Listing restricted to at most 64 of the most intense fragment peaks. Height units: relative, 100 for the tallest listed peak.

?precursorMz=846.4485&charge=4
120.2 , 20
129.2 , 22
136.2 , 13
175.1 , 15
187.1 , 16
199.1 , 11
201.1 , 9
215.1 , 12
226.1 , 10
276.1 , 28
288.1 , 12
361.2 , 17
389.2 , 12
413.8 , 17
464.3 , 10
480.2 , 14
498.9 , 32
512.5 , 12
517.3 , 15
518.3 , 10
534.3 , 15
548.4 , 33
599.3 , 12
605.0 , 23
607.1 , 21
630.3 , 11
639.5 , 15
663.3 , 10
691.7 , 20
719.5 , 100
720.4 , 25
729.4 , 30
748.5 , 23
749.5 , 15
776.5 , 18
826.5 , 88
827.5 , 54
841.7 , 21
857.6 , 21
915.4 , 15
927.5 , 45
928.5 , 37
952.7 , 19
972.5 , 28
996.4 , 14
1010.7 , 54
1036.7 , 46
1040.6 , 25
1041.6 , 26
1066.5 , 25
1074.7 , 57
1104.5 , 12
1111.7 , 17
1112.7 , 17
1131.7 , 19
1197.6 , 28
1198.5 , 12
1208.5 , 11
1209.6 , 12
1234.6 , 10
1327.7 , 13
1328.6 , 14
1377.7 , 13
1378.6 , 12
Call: GEEVDRIVGLEIGADDYIPKPFNPRELLAR as its M+1 isotope (about even); alternatively GEEVDRIVGLEIGADDYIPKPFN[Deamidated]PRELLAR (less likely)
Deamidation and a 13C precursor both add about 1 Da.
Measured neutral mass: 3381.765 Da (M+1 peak)
Peak identities for the leading candidate: 175.1 = y1+, 607.1 = y10++, 719.5 = y12++, 857.6 = y14++, 915.4 = y15++, 972.5 = y16++, 1036.7 = y18++, 691.7 = y18+++, 729.4 = y19+++, 187.1 = b2+, 1197.6 = b11+, 599.3 = b11++, 288.1 = a3+, 120.2 = immonium F, 136.2 = immonium Y, 1198.5 = b11+ isotope

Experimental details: Protease for the digest: trypsin. Peptides were fragmented with HCD and the spectra were recorded on Orbitrap Fusion. Fragment m/z values are accurate only to about 0.5.